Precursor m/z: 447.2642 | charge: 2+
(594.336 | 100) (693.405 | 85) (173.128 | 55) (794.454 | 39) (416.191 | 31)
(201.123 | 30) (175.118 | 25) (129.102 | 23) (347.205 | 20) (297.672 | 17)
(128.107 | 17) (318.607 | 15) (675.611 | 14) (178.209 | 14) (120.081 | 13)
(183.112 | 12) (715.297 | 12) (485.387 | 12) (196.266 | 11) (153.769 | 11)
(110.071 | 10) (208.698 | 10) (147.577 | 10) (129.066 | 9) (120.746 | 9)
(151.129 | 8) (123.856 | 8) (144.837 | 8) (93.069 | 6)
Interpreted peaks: imm F at 120.081 | a2 at 173.128 | y1 at 175.118 | b2-H2O at 183.112 | b2 at 201.123 | y5²⁺ at 297.672 | y6²⁺ at 347.205 | y5 at 594.336 | y6 at 693.405 | y7 at 794.454
Matches: {"VTVFSGKR": "98%"}
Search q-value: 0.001
Protein match: DUF4861 domain-containing protein (Fjoh_3122, A5FF84)
Position in protein: 167-174

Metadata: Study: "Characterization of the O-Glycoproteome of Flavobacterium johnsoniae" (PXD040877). The sample was prepared from Flavobacterium johnsoniae UW101. Recorded for this sample: strain: UW101; extract: SDS-PAGE gel bands, trypsin digest. Digestion: trypsin. Measurements were performed with Orbitrap Fusion Lumos as the instrument.